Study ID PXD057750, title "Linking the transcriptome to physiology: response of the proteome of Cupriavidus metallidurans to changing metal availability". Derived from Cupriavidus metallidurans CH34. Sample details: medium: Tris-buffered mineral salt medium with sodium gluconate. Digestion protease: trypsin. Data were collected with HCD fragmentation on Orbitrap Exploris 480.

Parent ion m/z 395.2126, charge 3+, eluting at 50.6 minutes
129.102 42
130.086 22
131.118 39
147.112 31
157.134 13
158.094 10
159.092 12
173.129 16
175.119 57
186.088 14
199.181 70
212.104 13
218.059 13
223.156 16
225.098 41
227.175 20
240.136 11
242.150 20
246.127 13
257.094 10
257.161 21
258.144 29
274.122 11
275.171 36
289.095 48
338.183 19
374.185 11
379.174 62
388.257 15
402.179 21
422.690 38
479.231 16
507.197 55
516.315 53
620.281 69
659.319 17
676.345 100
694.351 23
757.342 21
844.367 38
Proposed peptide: LLISHLC(+57.02)GDR (prob. 99%)
Molecular formula: C50H86N16O15S; Calculated monoisotopic mass: 1182.6179 Da; Error: -1.7 ppm; Intensity explained: 40%; Bonds covered: 6 of 9; Source protein: Transcriptional regulator, LysR-family (Rmet_2126, Q1LLH1); Residues: 289-298; Precursor neutral mass: 1182.616 Da
Fragment assignments:
158.094  y1-NH3
175.119  y1
199.181  a2
227.175  b2
338.183  int. ISH
379.174  y6 2+
422.690  y7 2+
479.231  y8 2+
507.197  y4
620.281  y5
757.342  y6
844.367  y7